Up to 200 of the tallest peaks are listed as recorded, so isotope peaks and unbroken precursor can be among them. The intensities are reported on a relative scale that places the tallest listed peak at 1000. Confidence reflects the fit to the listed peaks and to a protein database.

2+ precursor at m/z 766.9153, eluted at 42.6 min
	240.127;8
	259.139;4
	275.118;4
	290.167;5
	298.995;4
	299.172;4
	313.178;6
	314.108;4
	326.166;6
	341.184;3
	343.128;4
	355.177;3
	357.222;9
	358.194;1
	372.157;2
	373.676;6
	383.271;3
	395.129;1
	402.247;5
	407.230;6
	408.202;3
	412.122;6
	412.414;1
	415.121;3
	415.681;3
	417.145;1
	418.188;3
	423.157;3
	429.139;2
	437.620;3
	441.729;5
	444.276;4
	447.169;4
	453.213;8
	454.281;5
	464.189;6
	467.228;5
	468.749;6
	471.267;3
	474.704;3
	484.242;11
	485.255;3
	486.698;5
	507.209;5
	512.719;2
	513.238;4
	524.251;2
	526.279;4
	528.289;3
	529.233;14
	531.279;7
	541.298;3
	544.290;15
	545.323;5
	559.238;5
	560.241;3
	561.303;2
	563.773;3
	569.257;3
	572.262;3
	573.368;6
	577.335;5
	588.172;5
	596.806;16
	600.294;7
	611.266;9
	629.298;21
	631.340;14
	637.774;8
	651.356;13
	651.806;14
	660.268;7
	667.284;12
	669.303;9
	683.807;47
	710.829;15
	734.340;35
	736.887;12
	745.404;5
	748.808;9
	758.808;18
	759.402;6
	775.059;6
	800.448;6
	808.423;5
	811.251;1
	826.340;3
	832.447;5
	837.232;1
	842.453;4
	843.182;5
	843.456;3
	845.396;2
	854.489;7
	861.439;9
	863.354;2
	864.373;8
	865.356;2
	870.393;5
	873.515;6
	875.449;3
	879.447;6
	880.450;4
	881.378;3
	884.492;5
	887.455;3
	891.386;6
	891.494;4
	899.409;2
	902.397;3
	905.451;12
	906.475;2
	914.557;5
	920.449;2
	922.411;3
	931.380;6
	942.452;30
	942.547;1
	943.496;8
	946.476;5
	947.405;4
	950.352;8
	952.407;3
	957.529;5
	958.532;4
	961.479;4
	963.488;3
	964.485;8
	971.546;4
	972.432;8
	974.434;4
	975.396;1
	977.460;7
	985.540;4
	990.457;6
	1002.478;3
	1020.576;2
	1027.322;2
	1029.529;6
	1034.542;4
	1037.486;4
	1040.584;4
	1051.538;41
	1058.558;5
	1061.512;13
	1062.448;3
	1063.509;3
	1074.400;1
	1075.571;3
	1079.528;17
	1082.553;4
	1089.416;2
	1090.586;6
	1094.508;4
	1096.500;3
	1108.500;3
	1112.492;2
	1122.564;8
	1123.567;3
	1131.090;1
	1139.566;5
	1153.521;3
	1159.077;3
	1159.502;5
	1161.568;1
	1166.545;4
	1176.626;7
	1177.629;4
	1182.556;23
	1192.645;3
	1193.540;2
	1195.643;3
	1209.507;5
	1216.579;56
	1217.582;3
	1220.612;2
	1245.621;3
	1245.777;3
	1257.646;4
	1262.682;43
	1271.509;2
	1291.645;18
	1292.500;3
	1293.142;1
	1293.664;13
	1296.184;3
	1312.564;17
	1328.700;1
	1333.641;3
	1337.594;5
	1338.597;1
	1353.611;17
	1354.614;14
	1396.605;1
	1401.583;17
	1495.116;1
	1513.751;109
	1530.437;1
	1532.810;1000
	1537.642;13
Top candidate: LKN(deam)TLTQTTENLR
Probability correct: 25%
Other candidates: LKNTLTQTTEN(deam)LR [15%]; LKNTLTQ(deam)TTENLR [10%]; another sequence or form [50%]
These differ only in where the modification sits.
Neutral mass: 1531.816 Da
Assigned peaks for the leading candidate:
358.194,y6-H2O++
402.247,y3
531.279,y4
800.448,b7
861.439,y7
1058.558,y9-NH3
1075.571,y9
1176.626,y10
1177.629,y10 iso1
1245.621,b11
1291.645,y11

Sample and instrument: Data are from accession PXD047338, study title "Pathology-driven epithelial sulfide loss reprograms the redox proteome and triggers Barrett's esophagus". organism=Homo sapiens. Sample conditions: material: esophageal biopsy. Proteolysis was carried out with trypsin. Analysis was carried out on timsTOF Pro 2.